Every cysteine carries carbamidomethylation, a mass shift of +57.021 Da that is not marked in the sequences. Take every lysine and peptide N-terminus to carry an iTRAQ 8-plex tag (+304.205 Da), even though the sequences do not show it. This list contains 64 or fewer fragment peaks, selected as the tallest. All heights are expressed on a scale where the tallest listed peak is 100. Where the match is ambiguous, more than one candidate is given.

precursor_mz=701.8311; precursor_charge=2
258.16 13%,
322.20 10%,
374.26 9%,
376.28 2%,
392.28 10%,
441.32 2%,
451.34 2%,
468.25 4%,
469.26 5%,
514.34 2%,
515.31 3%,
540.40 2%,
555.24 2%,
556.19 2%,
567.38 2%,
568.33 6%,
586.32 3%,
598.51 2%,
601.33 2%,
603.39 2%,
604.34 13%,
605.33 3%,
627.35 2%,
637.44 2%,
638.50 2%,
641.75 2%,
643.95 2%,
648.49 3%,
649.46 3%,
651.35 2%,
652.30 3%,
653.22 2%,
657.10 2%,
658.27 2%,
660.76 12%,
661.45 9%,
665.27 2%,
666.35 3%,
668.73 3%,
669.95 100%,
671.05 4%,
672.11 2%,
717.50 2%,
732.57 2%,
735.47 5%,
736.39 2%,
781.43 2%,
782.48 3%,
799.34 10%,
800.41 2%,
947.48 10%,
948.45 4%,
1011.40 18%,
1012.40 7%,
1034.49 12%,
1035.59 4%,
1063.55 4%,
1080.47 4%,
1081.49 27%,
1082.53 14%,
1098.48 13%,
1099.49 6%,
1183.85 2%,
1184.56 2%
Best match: SPDQFSDM[Oxidation]R
Match probability: 0.98
Alternative assignments: none close
Formula: C51[13C]7H91N16[15N]O21S | Monoisotopic mass: 1401.6501 Da | Error: -1.8 ppm | Share of listed intensity explained: 29% | Backbone bonds with an ion: 3 of 8 | Order not shown by the fragments: P2-D3, Q4-D7, M8-R9
Peak annotations:
  1081.49 b7
  1011.40 y8
  1082.53 b7 isotope
  604.34 b3
  322.20 y2
  799.34 y6
  392.28 b1
  1012.40 y8 isotope
  1063.55 b7-H2O
  605.33 b3 isotope
  586.32 b3-H2O
  800.41 y6 isotope

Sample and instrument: Origin (species): Rattus rattus. Conditions of this sample: material: INS-1E insulinoma cells; strain: INS-1E. Digestion was done with trypsin. Fragmentation: CID; instrument: LTQ Orbitrap Velos. Fragment masses are of low resolution, good to about 0.5 m/z.